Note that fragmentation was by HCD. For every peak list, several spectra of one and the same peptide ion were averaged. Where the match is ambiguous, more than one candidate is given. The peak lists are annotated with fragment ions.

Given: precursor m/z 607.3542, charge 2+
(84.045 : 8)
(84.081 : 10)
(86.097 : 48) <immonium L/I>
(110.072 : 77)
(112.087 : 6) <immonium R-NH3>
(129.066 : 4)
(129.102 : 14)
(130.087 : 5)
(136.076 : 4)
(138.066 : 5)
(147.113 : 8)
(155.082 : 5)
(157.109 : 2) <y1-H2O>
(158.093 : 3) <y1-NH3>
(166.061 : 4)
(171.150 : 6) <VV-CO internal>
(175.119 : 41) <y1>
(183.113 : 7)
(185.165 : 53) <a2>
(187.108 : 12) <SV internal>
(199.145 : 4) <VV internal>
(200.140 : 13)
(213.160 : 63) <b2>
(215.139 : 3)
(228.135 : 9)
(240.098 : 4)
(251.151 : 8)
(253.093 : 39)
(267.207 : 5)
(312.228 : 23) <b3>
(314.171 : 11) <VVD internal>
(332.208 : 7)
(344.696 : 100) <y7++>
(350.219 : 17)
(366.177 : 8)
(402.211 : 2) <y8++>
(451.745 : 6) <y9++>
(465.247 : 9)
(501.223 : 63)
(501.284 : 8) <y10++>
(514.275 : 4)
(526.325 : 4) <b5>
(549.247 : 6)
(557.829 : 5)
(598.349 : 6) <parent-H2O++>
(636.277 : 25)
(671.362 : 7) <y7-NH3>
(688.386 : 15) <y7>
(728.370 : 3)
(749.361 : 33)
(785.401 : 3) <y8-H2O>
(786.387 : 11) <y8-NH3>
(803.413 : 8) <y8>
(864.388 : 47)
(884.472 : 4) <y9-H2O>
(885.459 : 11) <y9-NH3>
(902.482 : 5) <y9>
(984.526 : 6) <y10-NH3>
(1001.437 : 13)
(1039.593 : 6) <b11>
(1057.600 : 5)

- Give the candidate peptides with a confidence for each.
  VLVVDGGGSVRR (near certain)

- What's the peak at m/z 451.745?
  m/z: 451.745 | Ion: y9++ | Description: the last 9 residues (VDGGGSVRR), charge 2+